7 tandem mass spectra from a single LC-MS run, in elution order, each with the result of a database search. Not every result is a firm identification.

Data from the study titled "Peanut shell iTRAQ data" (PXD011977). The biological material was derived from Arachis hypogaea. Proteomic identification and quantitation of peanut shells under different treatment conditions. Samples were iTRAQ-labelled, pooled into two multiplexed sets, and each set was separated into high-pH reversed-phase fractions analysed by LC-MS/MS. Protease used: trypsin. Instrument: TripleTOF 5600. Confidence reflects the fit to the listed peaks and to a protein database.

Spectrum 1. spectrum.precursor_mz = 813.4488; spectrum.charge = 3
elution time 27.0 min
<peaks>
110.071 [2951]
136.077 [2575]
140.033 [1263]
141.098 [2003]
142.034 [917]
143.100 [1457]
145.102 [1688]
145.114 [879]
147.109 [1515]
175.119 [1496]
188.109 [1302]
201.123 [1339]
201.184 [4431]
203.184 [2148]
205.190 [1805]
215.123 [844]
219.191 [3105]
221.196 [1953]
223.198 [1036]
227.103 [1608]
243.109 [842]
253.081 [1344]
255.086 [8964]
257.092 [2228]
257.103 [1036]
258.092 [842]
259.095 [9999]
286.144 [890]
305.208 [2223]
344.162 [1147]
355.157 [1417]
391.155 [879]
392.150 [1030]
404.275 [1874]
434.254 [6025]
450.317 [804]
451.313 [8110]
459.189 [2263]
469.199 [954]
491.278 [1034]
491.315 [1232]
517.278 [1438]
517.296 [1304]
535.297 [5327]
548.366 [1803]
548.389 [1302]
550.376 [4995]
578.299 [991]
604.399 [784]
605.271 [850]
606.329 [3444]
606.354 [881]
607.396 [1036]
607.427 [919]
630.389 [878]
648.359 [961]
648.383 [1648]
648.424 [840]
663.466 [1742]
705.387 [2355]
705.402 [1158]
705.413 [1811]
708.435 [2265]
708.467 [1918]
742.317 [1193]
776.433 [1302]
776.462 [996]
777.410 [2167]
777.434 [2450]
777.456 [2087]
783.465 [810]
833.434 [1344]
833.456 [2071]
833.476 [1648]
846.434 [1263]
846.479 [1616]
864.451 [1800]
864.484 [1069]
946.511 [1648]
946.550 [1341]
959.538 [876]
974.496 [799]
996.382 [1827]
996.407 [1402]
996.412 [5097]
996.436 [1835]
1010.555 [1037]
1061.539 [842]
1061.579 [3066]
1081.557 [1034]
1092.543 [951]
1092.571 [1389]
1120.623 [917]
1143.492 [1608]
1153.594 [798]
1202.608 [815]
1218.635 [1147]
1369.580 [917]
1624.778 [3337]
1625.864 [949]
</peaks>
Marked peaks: y(1) 451.313 | y(2) 550.376 | y(4) 708.467 | b(1) 434.254 | b(2) 535.297 | b(3) 606.329 | b(4) 705.413 | b(5) 776.433 | b(6) 833.476 | b(7) 946.550 | b(8) 1061.579 | b(2)-H2O 517.296 | b(5) isotope 777.434
Proposed peptide: [iTRAQ8plex]-ETAVAGIDLN[Deamidated]QAQITGVK[iTRAQ8plex] picked at isotope +1
Confidence: 0.40
Other candidates: [iTRAQ8plex]-ETAVAGIDLN[Deamidated]Q[Deamidated]AQITGVK[iTRAQ8plex] (prob. 0.20); [iTRAQ8plex]-ETAVAGIDLN[Deamidated]QAQ[Deamidated]ITGVK[iTRAQ8plex] (prob. 0.15); [iTRAQ8plex]-ETAVAGIDLNQ[Deamidated]AQITGVK[iTRAQ8plex] picked at isotope +1 (prob. 0.10)
From protein: Uncharacterized protein (Ahy_A01g003384, A0A445EST4)

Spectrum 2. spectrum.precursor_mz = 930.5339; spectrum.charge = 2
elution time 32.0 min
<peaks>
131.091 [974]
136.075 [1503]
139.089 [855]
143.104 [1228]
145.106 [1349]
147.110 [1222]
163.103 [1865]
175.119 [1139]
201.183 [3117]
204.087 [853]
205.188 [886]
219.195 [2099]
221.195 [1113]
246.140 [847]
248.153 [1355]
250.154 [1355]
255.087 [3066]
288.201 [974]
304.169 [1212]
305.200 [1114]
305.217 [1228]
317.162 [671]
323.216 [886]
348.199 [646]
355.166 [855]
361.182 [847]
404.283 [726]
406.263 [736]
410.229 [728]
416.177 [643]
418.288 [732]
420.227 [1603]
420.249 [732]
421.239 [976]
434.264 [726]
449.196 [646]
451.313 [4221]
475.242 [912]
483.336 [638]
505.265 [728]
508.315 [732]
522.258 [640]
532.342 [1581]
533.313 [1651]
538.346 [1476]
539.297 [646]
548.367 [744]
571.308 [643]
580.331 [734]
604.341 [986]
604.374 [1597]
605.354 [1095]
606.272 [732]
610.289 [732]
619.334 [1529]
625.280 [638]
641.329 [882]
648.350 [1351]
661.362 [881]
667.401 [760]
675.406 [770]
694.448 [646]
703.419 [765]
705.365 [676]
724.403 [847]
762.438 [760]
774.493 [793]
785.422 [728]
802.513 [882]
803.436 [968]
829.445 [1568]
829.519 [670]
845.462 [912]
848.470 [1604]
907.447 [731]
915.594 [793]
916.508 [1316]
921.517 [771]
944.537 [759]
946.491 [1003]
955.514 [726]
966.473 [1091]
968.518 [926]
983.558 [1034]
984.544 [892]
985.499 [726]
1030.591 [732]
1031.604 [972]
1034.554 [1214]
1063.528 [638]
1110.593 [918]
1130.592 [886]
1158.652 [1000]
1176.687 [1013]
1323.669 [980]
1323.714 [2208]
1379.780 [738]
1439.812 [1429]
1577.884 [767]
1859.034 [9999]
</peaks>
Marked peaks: y(1) 451.313 | y(2) 538.346 | y(10) 1439.812 | b(1) 420.227 | b(2) 533.313 | b(4) 703.419 | b(6) 915.594 | b(7) 1030.591 | b(8) 1158.652 | parent-NH3^2 921.517 | imm(Y) 136.075
Proposed peptide: [iTRAQ8plex]-DIAVVLDQYSK[iTRAQ8plex] picked at isotope +1
Confidence: 0.90
Cleavages seen: 8 of 10

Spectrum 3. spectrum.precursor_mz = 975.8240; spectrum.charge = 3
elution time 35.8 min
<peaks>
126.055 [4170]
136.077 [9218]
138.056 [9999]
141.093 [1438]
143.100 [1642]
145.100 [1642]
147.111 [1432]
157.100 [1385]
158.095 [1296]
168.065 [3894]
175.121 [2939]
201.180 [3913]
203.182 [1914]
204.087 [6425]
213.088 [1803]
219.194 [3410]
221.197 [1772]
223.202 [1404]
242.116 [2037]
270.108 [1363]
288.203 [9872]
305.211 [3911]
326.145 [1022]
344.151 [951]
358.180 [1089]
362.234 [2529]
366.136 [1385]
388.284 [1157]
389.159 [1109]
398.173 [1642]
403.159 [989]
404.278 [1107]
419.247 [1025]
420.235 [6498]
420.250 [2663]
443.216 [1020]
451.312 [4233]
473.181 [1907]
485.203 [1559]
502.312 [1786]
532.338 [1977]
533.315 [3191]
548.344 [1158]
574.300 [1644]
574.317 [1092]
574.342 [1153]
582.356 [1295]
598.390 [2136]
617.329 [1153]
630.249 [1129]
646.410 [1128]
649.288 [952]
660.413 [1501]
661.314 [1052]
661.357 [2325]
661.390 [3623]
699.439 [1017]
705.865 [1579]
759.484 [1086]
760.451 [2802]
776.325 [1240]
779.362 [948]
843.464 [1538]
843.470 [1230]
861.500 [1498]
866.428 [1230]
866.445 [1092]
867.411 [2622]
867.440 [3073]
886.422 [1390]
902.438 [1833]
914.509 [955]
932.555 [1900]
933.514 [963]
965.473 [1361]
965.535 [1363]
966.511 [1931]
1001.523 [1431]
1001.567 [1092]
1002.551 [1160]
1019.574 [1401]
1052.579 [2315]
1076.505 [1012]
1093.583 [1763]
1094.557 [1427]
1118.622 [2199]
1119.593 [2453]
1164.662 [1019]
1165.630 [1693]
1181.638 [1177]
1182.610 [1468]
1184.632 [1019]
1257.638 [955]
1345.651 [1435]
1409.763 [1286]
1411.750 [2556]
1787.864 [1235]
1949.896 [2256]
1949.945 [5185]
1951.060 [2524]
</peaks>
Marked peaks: y(1) 175.121 | y(2) 288.203 | b(1) 420.235 | b(2) 533.315 | b(3) 661.390 | b(4) 760.451 | b(5) 861.500 | b(7) 1019.574 | b(8) 1182.610 | y(1)-NH3 158.095 | b(6)-H2O 914.509 | b(7)-H2O 1001.567 | b(7)-NH3 1002.551 | int. PDG 270.108 | imm(Y) 136.077 | whole tag 305.211
Proposed peptide: [iTRAQ8plex]-N[Deamidated]LQVTASYPDGQSYQLSHEVDLR
Confidence: 0.75

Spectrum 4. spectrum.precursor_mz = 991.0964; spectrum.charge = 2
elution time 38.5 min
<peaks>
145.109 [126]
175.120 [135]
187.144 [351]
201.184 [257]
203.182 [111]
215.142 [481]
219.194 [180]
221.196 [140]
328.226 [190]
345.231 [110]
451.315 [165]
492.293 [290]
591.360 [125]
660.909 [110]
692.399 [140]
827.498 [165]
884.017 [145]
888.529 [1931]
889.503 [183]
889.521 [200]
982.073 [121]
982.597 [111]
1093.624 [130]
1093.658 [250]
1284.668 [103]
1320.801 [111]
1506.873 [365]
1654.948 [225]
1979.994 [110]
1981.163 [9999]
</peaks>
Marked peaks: y(1) 175.120 | y(3) 345.231 | y(4) 492.293 | y(5) 591.360 | y(6) 692.399 | y(8) 888.529 | y(9)^2 660.909 | y(11) 1506.873 | y(12)^2 827.498 | y(13)^2 884.017 | b(2) 215.142 | b(3) 328.226 | b(7) 1093.658 | a(2) 187.144 | parent-H2O^2 982.073 | parent-NH3^2 982.597
Proposed peptide: TLLFGEK[iTRAQ8plex]PVTVFGIR
Confidence: 0.99
Cleavages seen: 10 of 14

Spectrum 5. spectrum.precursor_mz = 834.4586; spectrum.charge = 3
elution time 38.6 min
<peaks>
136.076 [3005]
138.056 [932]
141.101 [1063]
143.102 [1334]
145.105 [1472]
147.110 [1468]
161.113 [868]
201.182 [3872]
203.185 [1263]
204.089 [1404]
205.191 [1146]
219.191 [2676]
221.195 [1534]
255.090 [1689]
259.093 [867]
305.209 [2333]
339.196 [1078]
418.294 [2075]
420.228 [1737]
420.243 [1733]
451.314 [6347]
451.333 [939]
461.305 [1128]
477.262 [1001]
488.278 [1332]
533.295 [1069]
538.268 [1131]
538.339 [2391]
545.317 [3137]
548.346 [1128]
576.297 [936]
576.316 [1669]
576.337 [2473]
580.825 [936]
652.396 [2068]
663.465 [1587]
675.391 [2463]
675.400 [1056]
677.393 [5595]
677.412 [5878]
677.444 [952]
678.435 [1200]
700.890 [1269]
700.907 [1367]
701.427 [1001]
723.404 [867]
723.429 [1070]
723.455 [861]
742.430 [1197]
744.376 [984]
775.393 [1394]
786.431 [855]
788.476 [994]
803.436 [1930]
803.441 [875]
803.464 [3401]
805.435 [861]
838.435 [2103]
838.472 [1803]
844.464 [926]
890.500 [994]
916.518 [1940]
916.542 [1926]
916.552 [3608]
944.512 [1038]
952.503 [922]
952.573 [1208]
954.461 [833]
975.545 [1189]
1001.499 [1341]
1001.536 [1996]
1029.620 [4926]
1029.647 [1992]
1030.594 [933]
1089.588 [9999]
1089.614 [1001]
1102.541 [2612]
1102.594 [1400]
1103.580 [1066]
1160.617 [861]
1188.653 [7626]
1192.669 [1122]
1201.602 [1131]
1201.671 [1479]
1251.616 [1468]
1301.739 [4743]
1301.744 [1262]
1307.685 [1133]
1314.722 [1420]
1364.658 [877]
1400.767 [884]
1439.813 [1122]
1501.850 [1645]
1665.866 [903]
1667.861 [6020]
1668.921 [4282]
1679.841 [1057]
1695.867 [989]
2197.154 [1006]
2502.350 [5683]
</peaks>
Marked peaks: y(1) 451.314 | y(3) 677.412 | b(1) 420.243 | b(2) 477.262 | b(3) 576.337 | b(4) 675.400 | b(5) 803.464 | b(6) 916.542 | b(7) 1029.620 | b(8) 1192.669 | b(5)-NH3 786.431 | imm(Y) 136.076
Proposed peptide: [iTRAQ8plex]-N[Deamidated]GVVQLIYNNQFQPEK[iTRAQ8plex] picked at isotope +1
Confidence: 0.45
Other candidates: [iTRAQ8plex]-N[Deamidated]GVVQLIYNN[Deamidated]QFQPEK[iTRAQ8plex] (prob. 0.20); [iTRAQ8plex]-N[Deamidated]GVVQLIYN[Deamidated]NQFQPEK[iTRAQ8plex] (prob. 0.15)

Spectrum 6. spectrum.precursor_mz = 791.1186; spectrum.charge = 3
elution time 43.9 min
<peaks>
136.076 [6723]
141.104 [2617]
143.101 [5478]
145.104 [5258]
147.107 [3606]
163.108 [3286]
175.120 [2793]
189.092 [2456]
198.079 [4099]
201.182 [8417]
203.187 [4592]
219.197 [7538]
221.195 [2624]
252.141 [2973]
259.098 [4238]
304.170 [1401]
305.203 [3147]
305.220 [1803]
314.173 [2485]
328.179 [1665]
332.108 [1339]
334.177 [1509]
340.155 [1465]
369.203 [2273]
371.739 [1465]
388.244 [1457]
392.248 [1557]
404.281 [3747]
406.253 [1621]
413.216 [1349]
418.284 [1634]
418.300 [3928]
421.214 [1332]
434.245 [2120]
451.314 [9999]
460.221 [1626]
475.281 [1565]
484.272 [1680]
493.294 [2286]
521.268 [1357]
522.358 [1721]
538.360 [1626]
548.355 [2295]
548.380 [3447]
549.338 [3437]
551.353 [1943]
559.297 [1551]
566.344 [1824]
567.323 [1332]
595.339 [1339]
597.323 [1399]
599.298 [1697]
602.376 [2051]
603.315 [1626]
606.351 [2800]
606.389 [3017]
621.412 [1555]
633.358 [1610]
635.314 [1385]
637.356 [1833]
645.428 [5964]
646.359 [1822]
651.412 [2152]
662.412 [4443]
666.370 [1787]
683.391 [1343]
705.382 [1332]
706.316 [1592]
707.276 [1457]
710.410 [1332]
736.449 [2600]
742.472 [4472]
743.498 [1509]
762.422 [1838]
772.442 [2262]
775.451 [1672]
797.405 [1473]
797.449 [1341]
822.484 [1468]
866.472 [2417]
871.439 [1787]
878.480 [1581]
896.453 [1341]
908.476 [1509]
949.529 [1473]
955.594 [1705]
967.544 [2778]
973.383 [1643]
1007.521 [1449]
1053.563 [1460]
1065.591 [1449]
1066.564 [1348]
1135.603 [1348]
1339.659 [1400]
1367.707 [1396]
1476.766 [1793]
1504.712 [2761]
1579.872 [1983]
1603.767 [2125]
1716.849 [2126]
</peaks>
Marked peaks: y(1) 451.314 | y(2) 548.380 | y(3) 645.428 | y(4) 742.472 | y(4)^2 371.739 | b(1) 406.253 | b(2) 493.294 | b(7) 1065.591 | b(2)-H2O 475.281 | b(5)-H2O 772.442 | b(8)-NH3 1135.603 | imm(Y) 136.076
Proposed peptide: [iTRAQ8plex]-TSLPSFQSLLSYPPPK[iTRAQ8plex] picked at isotope +1
Confidence: 0.65

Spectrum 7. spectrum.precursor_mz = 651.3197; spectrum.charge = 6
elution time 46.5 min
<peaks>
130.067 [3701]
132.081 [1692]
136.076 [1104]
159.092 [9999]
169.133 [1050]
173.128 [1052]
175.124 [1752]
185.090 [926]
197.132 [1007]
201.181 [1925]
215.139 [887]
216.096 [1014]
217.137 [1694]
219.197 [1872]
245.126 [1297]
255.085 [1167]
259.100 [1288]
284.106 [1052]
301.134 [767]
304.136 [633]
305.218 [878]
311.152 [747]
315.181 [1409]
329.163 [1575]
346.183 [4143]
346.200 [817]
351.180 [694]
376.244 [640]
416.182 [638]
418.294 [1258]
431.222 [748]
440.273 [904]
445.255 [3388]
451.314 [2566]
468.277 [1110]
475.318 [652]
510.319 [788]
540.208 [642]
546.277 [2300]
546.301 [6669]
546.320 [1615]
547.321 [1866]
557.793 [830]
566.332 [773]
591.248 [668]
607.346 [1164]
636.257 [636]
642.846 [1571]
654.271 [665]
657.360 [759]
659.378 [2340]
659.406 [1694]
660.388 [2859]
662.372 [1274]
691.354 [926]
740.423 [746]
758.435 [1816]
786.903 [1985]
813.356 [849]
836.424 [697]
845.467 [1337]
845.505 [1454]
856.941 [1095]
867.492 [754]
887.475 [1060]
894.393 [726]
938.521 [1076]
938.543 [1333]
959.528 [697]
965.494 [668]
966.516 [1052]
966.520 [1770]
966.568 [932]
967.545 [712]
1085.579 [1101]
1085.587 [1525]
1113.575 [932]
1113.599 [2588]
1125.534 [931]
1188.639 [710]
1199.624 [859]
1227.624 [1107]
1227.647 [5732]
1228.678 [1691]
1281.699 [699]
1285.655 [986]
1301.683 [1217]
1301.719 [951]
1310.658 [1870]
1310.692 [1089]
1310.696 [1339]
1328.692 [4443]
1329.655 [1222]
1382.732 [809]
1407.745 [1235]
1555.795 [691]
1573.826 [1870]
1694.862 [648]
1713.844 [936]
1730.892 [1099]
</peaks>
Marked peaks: y(3) 346.183 | y(4) 445.255 | y(5) 546.301 | y(6) 659.378 | y(9) 959.528 | b(1) 468.277 | b(6) 966.520 | b(7) 1113.599 | b(8) 1227.647 | b(9) 1328.692 | b(11)^2 786.903 | y(3)-NH3 329.163 | y(24)-NH3^2 1329.655 | b(2)-NH3 607.346 | b(9)-H2O 1310.692 | b(10)-H2O 1407.745 | b(11)-NH3 1555.795 | a(1) 440.273 | imm(Y) 136.076 | imm(W) 159.092
Proposed peptide: [iTRAQ8plex]-YRPSSAFNTPFWTTNSGNPVWNNNSVLTVGNR picked at isotope +1
Confidence: 0.20
Other candidates: [iTRAQ8plex]-YRPSSAFNTPFWTTNSGNPVWNN[Deamidated]NSVLTVGNR (prob. 0.20); [iTRAQ8plex]-YRPSSAFNTPFWTTN[Deamidated]SGNPVWNNNSVLTVGNR (prob. 0.20); [iTRAQ8plex]-YRPSSAFNTPFWTTNSGN[Deamidated]PVWNNNSVLTVGNR (prob. 0.15)
Either deamidation, or the instrument picked a heavier isotope.